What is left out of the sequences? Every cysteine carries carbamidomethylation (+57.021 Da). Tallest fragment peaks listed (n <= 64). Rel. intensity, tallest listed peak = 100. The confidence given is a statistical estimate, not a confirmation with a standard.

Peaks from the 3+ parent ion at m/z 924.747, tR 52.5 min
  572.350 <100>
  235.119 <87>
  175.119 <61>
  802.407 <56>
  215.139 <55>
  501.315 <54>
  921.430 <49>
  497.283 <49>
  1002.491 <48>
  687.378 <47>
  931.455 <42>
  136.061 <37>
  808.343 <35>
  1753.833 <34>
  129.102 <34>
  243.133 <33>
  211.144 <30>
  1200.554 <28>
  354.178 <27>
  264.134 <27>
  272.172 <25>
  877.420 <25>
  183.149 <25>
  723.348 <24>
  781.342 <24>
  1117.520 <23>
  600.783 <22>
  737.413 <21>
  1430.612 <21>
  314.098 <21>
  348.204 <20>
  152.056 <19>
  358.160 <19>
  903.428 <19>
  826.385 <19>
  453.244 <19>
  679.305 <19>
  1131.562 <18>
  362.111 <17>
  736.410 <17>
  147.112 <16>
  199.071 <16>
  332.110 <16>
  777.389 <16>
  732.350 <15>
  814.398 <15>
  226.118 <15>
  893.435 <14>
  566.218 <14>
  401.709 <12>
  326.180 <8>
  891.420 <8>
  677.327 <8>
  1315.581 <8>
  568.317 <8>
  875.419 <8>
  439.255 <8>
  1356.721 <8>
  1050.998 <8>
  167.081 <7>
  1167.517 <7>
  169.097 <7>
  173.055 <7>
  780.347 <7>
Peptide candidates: {"IEDSEPHIPLIDDT[Phospho]DAEDDAPTKR": "high, 99%"}
Modified residues: phosphorylation on T14
Chemical formula: C113H179N30O49P
Explained intensity: 66%
Cleavages seen: 13 of 23
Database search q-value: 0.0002
Source protein: Plasma membrane calcium-transporting ATPase 1 (Atp2b1, G5E829)
Residues: 1152-1175
Protein's organism: Mus musculus
Observed mass: 2771.219 Da
Assignments: 169.097 AP internal; 175.119 y1; 183.149 IP-CO internal; 211.144 IP internal; 215.139 a2; 235.119 PH internal; 243.133 b2; 314.098 EDS-H2O internal; 332.110 EDS internal; 348.204 PHI internal; 358.160 b3; 401.709 y7++; 439.255 PLID internal; 501.315 y4; 572.350 y5; 600.783 y11-H3PO4++; 687.378 y6; 780.347 a7; 802.407 y7; 808.343 b7; 877.420 y16-H3PO4++; 893.435 a8; 903.428 b8-H2O; 921.430 b8; 931.455 y8; 1002.491 y9; 1050.998 y19-H3PO4++; 1117.520 y10; 1131.562 b10; 1200.554 y11-H3PO4; 1315.581 y12-H3PO4; 1430.612 y13-H3PO4; 1753.833 y16-H3PO4

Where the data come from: In terms of species, the sample is from Mus musculus. Sample conditions: extract: phosphopeptides (titanium dioxide enrichment). Proteolysis was carried out with trypsin. Instrument | Q Exactive.